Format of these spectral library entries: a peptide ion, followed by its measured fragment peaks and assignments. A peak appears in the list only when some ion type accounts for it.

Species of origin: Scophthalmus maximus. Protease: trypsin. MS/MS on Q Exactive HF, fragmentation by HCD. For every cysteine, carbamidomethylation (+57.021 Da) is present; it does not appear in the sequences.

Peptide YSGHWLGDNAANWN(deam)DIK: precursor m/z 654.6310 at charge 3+
110.072  279 "H immonium"
129.102  489 "y1-H2O"
130.086  162 "y1-NH3"
136.076  999 "Y immonium"
147.113  388 "y1"
159.093  319 "W immonium"
186.088  98 "NA internal"
201.124  316 "DI-CO internal"
229.118  90 "DI internal"
260.198  294 "y2"
375.224  186 "y3"
445.183  137 "b4"
490.252  288 "y4"
515.720  109 "b9++"
676.331  212 "y5"
716.350  123 "a6"
744.347  149 "b6"
790.363  435 "y6"
861.410  319 "y7"
916.388  134 "b8"
Probability correct: 99%

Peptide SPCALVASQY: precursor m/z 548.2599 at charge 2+
133.043  177 "C(cam) immonium"
136.076  653 "Y immonium"
157.097  88 "a2"
182.081  999 "y1"
185.092  93 "b2"
269.125  73 "ASQ-H2O internal"
287.137  64 "ASQ internal"
292.130  334 "y2-H2O"
293.113  516 "y2-NH3"
310.140  122 "y2"
329.129  242 "PCA internal"
380.145  273 "y3-NH3"
416.160  384 "b4"
442.213  247 "PCAL internal"
501.248  219 "a5"
511.233  115 "b5-H2O"
529.243  862 "b5"
541.279  157 "PCALV internal"
567.277  530 "y5"
610.299  119 "b6-H2O"
612.318  102 "PCALVA internal"
628.312  916 "b6"
671.352  72 "a7"
681.336  172 "b7-H2O"
699.349  516 "b7"
768.371  176 "b8-H2O"
786.388  87 "b8"
Probability correct: 99%

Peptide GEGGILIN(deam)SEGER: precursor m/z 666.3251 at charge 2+
159.077  115 "a2"
175.119  404 "y1"
187.072  120 "b2"
228.135  126 "GGI internal"
244.092  143 "b3"
284.198  56 "GIL internal"
301.115  177 "b4"
341.221  101 "GGIL internal"
361.184  65 "y3"
386.204  295 "a5"
396.191  90 "b5-H2O"
414.201  132 "b5"
499.289  198 "a6"
509.274  150 "b6-H2O"
527.281  135 "b6"
559.254  67 "y5-H2O"
577.255  290 "y5"
692.285  999 "y6"
787.370  65 "y7-H2O"
805.368  762 "y7"
918.454  902 "y8"
1031.537  84 "y9"
1088.569  69 "y10"
1089.577  73 "y10 13C"
1127.581  60 "y11-H2O"
1145.588  71 "y11"
Probability correct: 99%